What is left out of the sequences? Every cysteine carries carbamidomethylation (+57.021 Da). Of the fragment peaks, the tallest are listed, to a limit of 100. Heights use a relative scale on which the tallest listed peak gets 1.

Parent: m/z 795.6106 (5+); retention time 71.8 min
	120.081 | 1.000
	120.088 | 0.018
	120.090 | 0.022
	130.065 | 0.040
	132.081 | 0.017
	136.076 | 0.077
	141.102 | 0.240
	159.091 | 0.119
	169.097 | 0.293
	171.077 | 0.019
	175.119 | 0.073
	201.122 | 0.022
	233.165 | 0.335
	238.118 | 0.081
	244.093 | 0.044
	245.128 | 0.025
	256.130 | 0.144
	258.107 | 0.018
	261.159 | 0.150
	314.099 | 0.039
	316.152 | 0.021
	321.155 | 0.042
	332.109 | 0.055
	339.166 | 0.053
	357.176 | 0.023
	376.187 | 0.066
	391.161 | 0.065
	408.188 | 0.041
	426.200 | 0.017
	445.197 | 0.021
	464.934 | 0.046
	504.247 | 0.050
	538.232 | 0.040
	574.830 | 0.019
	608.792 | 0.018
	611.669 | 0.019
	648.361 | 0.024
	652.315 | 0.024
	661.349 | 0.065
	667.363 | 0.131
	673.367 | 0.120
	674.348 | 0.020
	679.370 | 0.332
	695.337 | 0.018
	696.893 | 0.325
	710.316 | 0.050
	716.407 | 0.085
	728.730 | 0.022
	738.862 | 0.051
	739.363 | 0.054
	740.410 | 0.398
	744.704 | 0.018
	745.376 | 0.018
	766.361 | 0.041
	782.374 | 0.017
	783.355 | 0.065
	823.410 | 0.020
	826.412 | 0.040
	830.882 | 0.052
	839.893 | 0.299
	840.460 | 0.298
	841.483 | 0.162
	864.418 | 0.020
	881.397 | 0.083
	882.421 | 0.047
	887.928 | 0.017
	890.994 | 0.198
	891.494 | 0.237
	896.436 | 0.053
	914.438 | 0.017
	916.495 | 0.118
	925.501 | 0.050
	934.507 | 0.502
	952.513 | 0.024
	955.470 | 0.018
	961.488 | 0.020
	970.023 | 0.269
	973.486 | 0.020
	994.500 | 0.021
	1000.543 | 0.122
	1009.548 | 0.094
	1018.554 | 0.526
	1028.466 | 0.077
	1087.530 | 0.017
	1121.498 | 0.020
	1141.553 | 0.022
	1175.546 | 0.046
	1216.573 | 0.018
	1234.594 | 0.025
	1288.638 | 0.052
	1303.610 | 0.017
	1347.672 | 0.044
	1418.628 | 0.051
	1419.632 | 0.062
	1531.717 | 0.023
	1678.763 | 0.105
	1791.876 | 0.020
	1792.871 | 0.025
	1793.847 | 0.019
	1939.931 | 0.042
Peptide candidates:
- LFDQFFGEHLLESDLFPASTSLSPFYLRPPSFLR (prob. 0.99)
Modified residues: none
Molecular formula: C190H273N43O51
Calculated monoisotopic mass: 3973.0091 Da
Intensity explained: 76%
Bond coverage: 21 of 33
Protein: Alpha-crystallin B chain (CRYAB, P02510)
Location: 23-56
What each peak is: 175.12 = y1, 716.41 = y6, 574.83 = y9++, 648.36 = y10++, 696.89 = y11++, 464.93 = y11+++, 740.41 = y12++, 840.46 = y14++, 890.99 = y15++, 934.51 = y16++, 970.02 = y17++, 1018.55 = y18++, 679.37 = y18+++, 261.16 = b2, 376.19 = b3, 504.25 = b4, 1121.50 = b9, 1234.59 = b10, 1347.67 = b11, 674.35 = b11++, 738.86 = b12++, 782.37 = b13++, 1678.76 = b14, 839.89 = b14++, 1791.88 = b15, 896.44 = b15++, 925.50 = y16-H2O++, 1009.55 = y18-H2O++, 1216.57 = b10-H2O, 608.79 = b10-H2O++, 830.88 = b14-H2O++, 887.93 = b15-NH3++, 233.17 = a2, 141.10 = internal PA-CO, 169.10 = internal PA, 201.12 = internal SL, 238.12 = internal PAS-H2O, 244.09 = internal DQ, 245.13 = internal FP, 256.13 = internal PAS, 314.10 = internal ESD-H2O, 316.15 = internal SDL, 332.11 = internal ESD, 357.18 = internal PAST, 391.16 = internal FDQ, 538.23 = internal FDQF, 120.08 = imm. F, 136.08 = imm. Y, 739.36 = b12++ 13C, 891.49 = y15++ 13C, 1792.87 = b15 13C

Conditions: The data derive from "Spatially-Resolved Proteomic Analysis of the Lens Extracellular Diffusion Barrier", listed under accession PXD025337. The sample derives from Bos taurus. Sample conditions: material: lens cortex (laser capture microdissected). Proteins were digested with trypsin. MS instrument: Q Exactive Plus | fragmentation: HCD.